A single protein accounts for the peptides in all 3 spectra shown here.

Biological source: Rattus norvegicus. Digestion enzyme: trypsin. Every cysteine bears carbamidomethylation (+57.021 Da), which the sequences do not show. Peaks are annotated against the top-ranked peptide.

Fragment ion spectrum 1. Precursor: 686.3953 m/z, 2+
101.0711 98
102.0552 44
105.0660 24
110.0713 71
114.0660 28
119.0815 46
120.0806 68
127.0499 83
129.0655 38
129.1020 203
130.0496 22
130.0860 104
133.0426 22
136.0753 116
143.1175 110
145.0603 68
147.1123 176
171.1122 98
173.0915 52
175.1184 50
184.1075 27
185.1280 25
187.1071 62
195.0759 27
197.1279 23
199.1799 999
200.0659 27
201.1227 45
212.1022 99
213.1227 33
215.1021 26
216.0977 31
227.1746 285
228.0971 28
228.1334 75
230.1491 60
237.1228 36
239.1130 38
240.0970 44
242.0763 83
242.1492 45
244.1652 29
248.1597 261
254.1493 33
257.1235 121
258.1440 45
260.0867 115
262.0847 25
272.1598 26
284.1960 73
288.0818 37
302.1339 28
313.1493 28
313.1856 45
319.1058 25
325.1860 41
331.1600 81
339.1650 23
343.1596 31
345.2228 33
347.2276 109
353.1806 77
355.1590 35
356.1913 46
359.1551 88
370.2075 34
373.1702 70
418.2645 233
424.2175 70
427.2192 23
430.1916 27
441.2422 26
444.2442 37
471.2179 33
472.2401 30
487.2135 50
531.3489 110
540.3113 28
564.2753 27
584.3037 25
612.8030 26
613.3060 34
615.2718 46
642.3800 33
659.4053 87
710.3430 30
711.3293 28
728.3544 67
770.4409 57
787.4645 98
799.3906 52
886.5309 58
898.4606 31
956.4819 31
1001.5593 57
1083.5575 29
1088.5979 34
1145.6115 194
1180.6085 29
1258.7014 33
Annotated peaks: 101.0711 -> imm Q; 127.0499 -> internal GS-18; 129.1020 -> y1-18; 130.0860 -> y1-17; 143.1175 -> internal LG-28; 145.0603 -> internal GS; 147.1123 -> y1; 171.1122 -> internal LG; 185.1280 -> internal IA; 187.1071 -> internal DV-28; 199.1799 -> a2; 201.1227 -> internal VT; 215.1021 -> internal DV; 227.1746 -> b2; 228.1334 -> internal VQ; 230.1491 -> y2-18; 242.0763 -> internal GSD-18; 242.1492 -> internal QI; 248.1597 -> y2; 254.1493 -> internal AVT-18; 257.1235 -> internal QQ; 258.1440 -> internal LGS; 260.0867 -> internal GSD; 272.1598 -> internal AVT; 284.1960 -> b3; 302.1339 -> internal SDV; 313.1856 -> internal QIA; 343.1596 -> internal DVQ; 347.2276 -> y3; 356.1913 -> internal VQQ; 359.1551 -> internal GSDV; 370.2075 -> internal QQI; 373.1702 -> internal LGSD; 418.2645 -> y4; 430.1916 -> internal SDVQ; 441.2422 -> internal QQIA; 471.2179 -> internal DVQQ; 531.3489 -> y5; 642.3800 -> y6-17; 659.4053 -> y6; 770.4409 -> y7-17; 787.4645 -> y7; 886.5309 -> y8; 1001.5593 -> y9; 1088.5979 -> y10; 1145.6115 -> y11; 1258.7014 -> y12
Likeliest peptide: ILGSDVQQIAVTK [secure]

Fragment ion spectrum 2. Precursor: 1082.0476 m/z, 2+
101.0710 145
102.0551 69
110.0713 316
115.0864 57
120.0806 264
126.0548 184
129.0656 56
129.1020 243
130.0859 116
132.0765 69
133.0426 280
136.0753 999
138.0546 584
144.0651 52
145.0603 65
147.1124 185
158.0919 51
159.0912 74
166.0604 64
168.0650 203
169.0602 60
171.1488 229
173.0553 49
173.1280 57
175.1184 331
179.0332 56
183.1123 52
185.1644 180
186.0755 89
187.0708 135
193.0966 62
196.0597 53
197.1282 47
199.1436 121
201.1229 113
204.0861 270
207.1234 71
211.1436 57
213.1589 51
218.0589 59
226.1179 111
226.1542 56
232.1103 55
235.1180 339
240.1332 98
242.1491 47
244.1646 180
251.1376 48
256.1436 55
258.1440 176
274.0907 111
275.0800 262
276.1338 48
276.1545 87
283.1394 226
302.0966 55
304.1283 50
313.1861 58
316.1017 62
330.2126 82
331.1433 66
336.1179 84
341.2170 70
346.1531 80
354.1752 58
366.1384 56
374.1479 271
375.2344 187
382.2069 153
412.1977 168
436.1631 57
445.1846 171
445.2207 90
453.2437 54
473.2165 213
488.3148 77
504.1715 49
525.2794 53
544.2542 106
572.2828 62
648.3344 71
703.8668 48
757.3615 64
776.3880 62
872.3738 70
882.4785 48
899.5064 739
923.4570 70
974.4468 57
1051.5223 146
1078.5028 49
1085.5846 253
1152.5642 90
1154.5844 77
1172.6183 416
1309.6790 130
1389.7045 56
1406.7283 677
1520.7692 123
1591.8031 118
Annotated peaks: 101.0710 -> imm Q; 110.0713 -> imm H; 133.0426 -> imm C(cam); 158.0919 -> y1-17; 159.0912 -> imm W; 171.1488 -> a2; 175.1184 -> y1; 199.1436 -> b2; 275.0800 -> internal GGC; 283.1394 -> internal ANP; 313.1861 -> b4; 331.1433 -> internal CVA; 374.1479 -> internal VGGC; 375.2344 -> y3; 382.2069 -> internal VANP; 412.1977 -> internal PWQ; 445.1846 -> internal CVAN; 445.2207 -> a5; 473.2165 -> b5; 488.3148 -> y4; 525.2794 -> internal PWQI; 572.2828 -> b6; 703.8668 -> y11^2+; 757.3615 -> b8; 882.4785 -> y7-17; 899.5064 -> y7; 974.4468 -> b10-17; 1078.5028 -> b11; 1085.5846 -> y8; 1172.6183 -> y9; 1309.6790 -> y10; 1389.7045 -> y11-17; 1406.7283 -> y11; 1520.7692 -> y12; 1591.8031 -> y13
Likeliest peptide: VVGGCVANPHSWPWQISLR [secure]

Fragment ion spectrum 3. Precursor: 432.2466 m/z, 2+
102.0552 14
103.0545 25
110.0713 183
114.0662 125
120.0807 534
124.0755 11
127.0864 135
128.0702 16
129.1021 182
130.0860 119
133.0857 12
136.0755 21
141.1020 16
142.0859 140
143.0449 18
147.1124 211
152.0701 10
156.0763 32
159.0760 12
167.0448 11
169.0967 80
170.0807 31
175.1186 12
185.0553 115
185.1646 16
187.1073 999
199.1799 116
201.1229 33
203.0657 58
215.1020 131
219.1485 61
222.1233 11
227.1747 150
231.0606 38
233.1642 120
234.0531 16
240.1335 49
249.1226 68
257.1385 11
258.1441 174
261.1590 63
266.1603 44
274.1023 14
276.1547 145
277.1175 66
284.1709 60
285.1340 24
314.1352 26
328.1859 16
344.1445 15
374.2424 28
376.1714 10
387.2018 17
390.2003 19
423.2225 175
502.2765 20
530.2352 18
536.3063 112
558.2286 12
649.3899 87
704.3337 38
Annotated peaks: 102.0552 -> imm E; 120.0807 -> imm F; 129.1021 -> y1-18; 130.0860 -> y1-17; 147.1124 -> y1; 187.1073 -> a2; 199.1799 -> internal IL-28; 215.1020 -> b2; 227.1747 -> internal IL; 233.1642 -> internal LF-28; 249.1226 -> internal FE-28; 258.1441 -> y2-18; 261.1590 -> internal LF; 276.1547 -> y2; 277.1175 -> internal FE; 328.1859 -> b3; 374.2424 -> internal ILF; 390.2003 -> internal LFE; 423.2225 -> y3; 536.3063 -> y4; 649.3899 -> y5
Likeliest peptide: DVILFEK [secure]

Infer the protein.
Plasminogen (Plg, Q01177).

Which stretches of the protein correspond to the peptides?
DVILFEK (90-96), VVGGCVANPHSWPWQISLR (582-600), ILGSDVQQIAVTK (646-658).

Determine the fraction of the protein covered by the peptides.
The peptides cover 39 of the 812 residues, i.e. 5%.